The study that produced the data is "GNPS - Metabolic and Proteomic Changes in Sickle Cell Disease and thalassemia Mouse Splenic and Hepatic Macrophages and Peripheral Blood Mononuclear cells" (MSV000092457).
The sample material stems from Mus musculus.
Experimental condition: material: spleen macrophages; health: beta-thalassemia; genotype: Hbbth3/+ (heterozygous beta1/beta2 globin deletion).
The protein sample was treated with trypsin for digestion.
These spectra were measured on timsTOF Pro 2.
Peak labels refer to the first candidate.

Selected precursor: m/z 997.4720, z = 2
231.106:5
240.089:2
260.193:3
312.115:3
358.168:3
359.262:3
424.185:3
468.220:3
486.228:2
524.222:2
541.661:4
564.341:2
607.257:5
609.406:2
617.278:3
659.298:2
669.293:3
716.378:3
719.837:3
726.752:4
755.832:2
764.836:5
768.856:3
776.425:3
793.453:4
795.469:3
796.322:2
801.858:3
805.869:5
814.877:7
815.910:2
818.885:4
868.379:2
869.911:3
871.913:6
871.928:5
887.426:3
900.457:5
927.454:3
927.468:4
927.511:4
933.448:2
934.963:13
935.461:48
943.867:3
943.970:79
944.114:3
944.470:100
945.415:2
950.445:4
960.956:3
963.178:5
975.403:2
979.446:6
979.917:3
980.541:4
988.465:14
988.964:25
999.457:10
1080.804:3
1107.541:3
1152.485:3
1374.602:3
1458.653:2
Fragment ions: nothing assigned
Top hit: unassigned
Observed mass: 1992.929 Da